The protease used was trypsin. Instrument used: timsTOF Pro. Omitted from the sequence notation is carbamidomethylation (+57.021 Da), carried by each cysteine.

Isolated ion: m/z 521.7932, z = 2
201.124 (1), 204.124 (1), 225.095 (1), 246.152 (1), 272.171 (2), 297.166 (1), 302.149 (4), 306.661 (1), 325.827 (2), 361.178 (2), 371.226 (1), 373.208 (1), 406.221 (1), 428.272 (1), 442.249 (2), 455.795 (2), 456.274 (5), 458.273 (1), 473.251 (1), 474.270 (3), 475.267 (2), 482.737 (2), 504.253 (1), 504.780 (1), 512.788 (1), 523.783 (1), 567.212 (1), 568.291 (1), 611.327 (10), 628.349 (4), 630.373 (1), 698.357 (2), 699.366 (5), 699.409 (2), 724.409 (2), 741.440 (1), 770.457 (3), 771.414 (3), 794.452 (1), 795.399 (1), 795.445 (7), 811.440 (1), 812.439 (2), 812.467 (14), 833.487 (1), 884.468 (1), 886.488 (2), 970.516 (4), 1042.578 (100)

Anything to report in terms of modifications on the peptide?
Negative.

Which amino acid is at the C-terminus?
Arginine, i.e. R.

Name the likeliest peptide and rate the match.
MVAIAERPR
Chance of being right: 0.99

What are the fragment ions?
1042.578: precursor, 812.467: y7, 611.327: y5-NH3, 795.445: y7-NH3, 456.274: y8++, 628.349: y5, 302.149: b3, 771.414: b7, 724.409: y6-NH3, 272.171: y2, 741.440: y6, 512.788: precursor-H2O++, 371.226: y6++, 794.452: y7-H2O, 428.272: y3

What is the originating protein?
Acyl-CoA thioesterase 2 (CCNA_03764, A0A0H3CDZ4), residues 146 to 154.

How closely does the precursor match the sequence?
From the calculated m/z, 521.7949, an error of -3.3 ppm follows.

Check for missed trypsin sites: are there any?
It has none.